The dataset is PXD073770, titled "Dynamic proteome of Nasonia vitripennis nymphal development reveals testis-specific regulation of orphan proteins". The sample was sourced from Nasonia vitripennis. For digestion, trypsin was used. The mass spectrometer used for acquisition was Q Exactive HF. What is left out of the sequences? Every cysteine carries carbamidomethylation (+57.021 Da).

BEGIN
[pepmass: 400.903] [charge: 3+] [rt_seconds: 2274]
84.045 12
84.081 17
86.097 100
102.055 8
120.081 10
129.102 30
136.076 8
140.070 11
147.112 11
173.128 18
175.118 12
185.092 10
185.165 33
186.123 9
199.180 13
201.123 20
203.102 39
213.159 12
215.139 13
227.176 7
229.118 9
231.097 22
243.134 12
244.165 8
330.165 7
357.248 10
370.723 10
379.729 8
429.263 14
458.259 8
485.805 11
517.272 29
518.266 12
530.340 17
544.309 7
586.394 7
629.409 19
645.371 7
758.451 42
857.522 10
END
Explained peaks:
ion	m/z
L/I immonium	86.10
y6	758.45
a2	203.10
int(LV-CO)	185.17
y1-H2O	129.10
b2	231.10
int(VE-CO)	201.12
y5	629.41
y4	530.34
K-NH3 immonium	84.08
y7^2+	429.26
int(EL-CO)	215.14
int(EL)	243.13
E-H2O immonium	84.05
int(LV)	213.16
y1	147.11
y8^2+	485.81
y7	857.52
y6-H2O^2+	370.72
int(VE)	229.12
y6^2+	379.73
E immonium	102.06
Plausible peptides:
1) TELVEVNLRK: high, 99%
Modified residues: none
Monoisotopic mass: 1199.6874 Da
Matched intensity: 71%
Bond coverage: 6 of 9
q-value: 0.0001
Measured neutral mass: 1199.687 Da
Residues whose order the peaks leave open: T1-E2, N7-R9